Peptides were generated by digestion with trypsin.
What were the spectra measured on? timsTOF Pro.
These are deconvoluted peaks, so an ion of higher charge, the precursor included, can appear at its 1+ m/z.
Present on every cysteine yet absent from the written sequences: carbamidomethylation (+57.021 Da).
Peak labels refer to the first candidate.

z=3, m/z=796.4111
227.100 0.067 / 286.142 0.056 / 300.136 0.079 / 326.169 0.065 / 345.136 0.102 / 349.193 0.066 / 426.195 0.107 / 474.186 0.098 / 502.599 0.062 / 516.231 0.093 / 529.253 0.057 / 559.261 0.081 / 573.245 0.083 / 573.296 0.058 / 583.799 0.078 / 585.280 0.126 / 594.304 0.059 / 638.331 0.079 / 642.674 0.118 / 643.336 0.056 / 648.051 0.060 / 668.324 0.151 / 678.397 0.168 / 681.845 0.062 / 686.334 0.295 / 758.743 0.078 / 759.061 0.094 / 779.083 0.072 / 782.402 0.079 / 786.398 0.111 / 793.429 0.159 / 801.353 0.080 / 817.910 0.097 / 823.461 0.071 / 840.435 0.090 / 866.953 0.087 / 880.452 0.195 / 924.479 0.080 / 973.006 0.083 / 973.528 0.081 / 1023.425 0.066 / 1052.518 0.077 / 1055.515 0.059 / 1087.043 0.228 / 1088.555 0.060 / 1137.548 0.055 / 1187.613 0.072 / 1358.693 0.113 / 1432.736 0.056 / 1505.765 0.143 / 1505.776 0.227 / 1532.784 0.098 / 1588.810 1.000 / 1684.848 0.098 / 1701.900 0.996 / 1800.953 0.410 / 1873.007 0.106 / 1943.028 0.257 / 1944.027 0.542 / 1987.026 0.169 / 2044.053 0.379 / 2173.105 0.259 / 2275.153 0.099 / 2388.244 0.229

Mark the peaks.
678.397 [y6] | 793.429 [y7] | 880.452 [y8] | 1187.613 [y11] | 594.304 [y11++] | 1432.736 [y14] | 1588.810 [y16] | 1701.900 [y17] | 1800.953 [y18] | 1987.026 [y20] | 2044.053 [y21] | 2173.105 [y22] | 1087.043 [y22++] | 516.231 [b5] | 686.334 [b7] | 786.398 [y16-NH3++] | 1684.848 [y17-NH3] | 326.169 [b3-H2O] | 668.324 [b7-H2O] | 286.142 [internal-DAV]

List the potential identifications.
ITEGDAVIGVASSGLHSN[Deamidated]GFSLVR
Est. probability: 0.99

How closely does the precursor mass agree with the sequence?
-0.6 ppm, based on a calculated m/z of 796.4116.

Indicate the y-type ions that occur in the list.
y6, y7, y8, y11, y14, y16, y17, y18, y20, y21 and y22.